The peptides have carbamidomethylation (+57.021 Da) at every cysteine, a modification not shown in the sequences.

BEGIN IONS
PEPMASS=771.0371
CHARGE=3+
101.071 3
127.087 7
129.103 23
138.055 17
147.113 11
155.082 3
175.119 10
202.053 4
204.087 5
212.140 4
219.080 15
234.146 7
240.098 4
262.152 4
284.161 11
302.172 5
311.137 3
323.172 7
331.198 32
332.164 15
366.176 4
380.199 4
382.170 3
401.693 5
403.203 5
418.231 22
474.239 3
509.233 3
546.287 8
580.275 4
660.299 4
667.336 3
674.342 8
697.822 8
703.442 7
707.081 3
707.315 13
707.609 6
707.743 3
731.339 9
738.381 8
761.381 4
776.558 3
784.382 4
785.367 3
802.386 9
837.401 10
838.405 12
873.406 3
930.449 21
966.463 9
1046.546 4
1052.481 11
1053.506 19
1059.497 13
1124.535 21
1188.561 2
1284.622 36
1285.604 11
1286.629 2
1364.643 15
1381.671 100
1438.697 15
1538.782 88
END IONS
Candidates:
1. AM(ox)LAEQAAAGPPQEQQQQSPSK | firm
Modified residues: oxidation on M2 | Formula: C95H155N29O36S | Explained intensity: 57% | Bond coverage: 17 of 21 | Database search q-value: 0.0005 | Organism: Trypanosoma brucei | Neutral mass: 2310.089 Da | Order not shown by the fragments: A1-M2, E5-Q6, E14-Q16
Matched peaks: 147.113 [y(1) +K] | 234.146 [y(2) +S] | 331.198 [y(3) +P] | 418.231 [y(4) +S] | 546.287 [y(5) +Q] | 674.342 [y(6) +Q] | 1059.497 [y(9) +EQQ] | 1284.622 [y(11) +PQ] | 1381.671 [y(12) +P] | 1438.697 [y(13) +G] | 219.080 [b(2) +AM(ox)] | 332.164 [b(3) +L] | 403.203 [b(4) +A] | 660.299 [b(6) +EQ] | 731.339 [b(7) +A] | 802.386 [b(8) +A] | 873.406 [b(9) +A] | 930.449 [b(10) +G] | 1124.535 [b(12) +PP] | 129.103 [y(1)-H2O] | 784.382 [y(7)-H2O] | 785.367 [y(7)-NH3] | 1364.643 [y(12)-NH3] | 155.082 [b(2)-CH4SO] | 738.381 [b(8)-CH4SO] | 323.172 [PPQ internal] | 580.275 [PPQEQ internal] | 101.071 [imm. Q]

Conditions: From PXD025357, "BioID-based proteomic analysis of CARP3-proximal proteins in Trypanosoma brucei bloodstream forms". Taxon: Trypanosoma brucei. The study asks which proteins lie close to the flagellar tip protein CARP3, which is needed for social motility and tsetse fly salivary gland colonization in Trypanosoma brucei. Conditions of this sample: material: cells; time: bloodstream form. Proteolytic enzyme: trypsin. Acquired on Q Exactive. Charge deconvolution was applied to those fragments whose charge was readable.